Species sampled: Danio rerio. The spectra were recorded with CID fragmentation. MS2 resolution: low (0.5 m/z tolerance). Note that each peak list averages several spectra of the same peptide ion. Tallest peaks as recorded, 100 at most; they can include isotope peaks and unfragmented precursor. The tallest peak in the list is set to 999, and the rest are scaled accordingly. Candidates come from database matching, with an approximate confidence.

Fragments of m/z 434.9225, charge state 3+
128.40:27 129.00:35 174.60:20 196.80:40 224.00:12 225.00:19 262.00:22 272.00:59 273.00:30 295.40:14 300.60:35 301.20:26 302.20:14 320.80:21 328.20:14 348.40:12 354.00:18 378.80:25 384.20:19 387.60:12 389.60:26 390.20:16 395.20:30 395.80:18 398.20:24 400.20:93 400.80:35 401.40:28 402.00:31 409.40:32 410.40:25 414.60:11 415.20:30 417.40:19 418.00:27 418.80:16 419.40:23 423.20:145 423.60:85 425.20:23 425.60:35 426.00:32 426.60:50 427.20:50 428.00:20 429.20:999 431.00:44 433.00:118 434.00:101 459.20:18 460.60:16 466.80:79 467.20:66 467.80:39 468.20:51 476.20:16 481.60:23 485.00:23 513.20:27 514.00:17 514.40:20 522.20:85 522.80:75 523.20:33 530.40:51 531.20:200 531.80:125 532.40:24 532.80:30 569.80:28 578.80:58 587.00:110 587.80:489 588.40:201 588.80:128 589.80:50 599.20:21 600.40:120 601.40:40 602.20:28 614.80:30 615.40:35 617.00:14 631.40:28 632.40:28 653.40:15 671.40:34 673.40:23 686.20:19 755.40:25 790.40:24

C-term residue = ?
Arginine, i.e. R.

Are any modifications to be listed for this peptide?
The answer is no.

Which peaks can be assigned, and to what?
400.20 y_3 +KPR
600.40 y_5 +SL
671.40 y_6 +A
531.20 y_9^2 +ENF
587.80 y_10^2 +I
790.40 b_7
522.20 y_9-H2O^2
429.20 p-H2O^3
601.40 y_5 isotope

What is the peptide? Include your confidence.
1. KIENFASLKPR (prob. 99%)

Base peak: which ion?
m/z 429.20 is identified as p-H2O^3, representing the whole peptide after loss of water.

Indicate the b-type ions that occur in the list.
b7.

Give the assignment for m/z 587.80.
The peak at m/z 587.80 is y_10^2: the last 10 residues (IENFASLKPR), charge 2+.

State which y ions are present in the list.
y3, y5, y6, y9 and y10.